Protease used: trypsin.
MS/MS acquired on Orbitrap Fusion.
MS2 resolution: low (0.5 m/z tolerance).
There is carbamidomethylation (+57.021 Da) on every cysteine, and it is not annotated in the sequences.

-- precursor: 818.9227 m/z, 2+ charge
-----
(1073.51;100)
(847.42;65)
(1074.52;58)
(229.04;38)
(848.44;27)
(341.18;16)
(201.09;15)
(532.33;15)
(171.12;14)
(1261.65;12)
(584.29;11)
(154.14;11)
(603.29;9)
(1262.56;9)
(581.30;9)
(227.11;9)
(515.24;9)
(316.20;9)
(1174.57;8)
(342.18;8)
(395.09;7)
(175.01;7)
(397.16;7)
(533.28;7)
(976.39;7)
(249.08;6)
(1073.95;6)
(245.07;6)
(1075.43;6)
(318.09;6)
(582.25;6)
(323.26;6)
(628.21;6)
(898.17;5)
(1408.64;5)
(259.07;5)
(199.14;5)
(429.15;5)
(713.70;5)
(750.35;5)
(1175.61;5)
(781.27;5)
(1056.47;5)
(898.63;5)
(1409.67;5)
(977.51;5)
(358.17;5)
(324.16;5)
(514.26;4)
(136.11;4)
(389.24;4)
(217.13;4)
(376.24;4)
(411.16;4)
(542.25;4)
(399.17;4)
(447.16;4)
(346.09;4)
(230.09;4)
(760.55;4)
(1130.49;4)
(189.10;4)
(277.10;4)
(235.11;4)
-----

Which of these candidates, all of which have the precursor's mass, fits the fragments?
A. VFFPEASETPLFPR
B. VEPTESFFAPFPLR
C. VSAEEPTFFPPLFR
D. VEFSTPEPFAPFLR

Selected: D, VEFSTPEPFAPFLR. Counting the matched b and y ions gives 2 for A, 5 for B, 2 for C and 12 for D.

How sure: 99%
Labelled peaks: 175.01 is y1, 532.33 is y4, 603.29 is y5, 750.35 is y6, 847.42 is y7, 976.39 is y8, 1073.51 is y9, 1174.57 is y10, 1261.65 is y11, 1408.64 is y12, 229.04 is b2, 376.24 is b3, 514.26 is y4-H2O, 515.24 is y4-NH3, 1056.47 is y9-NH3, 358.17 is b3-H2O, 201.09 is a2, 533.28 is y4 isotope, 848.44 is y7 isotope, 977.51 is y8 isotope, 1175.61 is y10 isotope, 1262.56 is y11 isotope, 1409.67 is y12 isotope